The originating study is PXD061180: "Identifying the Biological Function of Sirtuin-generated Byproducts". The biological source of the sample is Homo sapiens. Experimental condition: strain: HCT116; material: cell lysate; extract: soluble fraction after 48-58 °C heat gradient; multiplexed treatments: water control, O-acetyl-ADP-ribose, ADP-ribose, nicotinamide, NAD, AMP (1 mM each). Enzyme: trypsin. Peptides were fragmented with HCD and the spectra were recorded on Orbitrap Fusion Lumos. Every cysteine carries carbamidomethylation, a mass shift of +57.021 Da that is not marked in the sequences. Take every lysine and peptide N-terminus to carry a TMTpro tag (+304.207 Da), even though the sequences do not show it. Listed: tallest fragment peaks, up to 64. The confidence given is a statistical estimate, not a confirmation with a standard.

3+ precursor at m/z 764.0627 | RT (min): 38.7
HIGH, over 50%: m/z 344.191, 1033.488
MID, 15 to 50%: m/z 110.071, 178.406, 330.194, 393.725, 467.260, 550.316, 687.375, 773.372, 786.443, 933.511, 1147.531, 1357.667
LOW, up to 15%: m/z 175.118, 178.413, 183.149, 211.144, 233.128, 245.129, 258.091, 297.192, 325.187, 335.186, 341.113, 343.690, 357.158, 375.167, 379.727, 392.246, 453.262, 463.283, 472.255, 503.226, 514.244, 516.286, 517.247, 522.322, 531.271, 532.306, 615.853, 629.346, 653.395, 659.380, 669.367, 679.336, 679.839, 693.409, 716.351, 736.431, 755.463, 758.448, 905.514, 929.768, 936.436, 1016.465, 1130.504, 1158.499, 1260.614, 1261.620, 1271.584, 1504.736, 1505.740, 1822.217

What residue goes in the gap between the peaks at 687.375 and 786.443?
Between the peaks lies a gap of 99.068, matching valine (V), for which the residue mass is 99.068.

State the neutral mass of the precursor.
Subtract 1.00728 from the m/z and multiply the result by 3: 2289.166 Da.

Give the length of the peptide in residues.
The peptide has 18 residues.

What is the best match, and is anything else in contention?
GTSHVFPINPYGGQPCVR
Confidence in the match: 99%
Alternative assignments: nothing close

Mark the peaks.
b4 2+	344.191
y9	1033.488
b5 2+	393.725
y12	1357.667
b4	687.375
y10	1147.531
b3	550.316
b5	786.443
imm(H)	110.071
b6 2+	467.260
y7	773.372
b6	933.511
internal PI-CO	183.149
internal PIN	325.187
b4-H2O 2+	335.186
y13 13C	1505.740
y8	936.436
y11 13C	1261.620
y4	531.271
a4	659.380
y11	1260.614
y13	1504.736
a5	758.448
internal PI	211.144
b3-H2O	532.306
y9 2+	517.247
a6	905.514
y6	716.351
y10-NH3	1130.504
y4-NH3	514.244
internal FPIN	472.255
b2	463.283
b4-H2O	669.367
y1	175.118
a3	522.322
y12 2+ 13C	679.839
y9-NH3	1016.465
internal PYGGQ	503.226
internal PC	258.091
internal PCV	357.158
internal FP	245.129
b9 2+	629.346
y12 2+	679.336
internal NPY	375.167

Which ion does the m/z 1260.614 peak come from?
It is y11 at m/z 1260.614: the last 11 residues (INPYGGQPCVR), charge 1+.

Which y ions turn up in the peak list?
y1, y4, y6, y7, y8, y9, y10, y11, y12 and y13.

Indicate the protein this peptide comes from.
BCAS3 microtubule associated cell migration factor (BCAS3, Q9H6U6), residues 427 to 444.

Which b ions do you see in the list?
b2, b3, b4, b5, b6 and b9.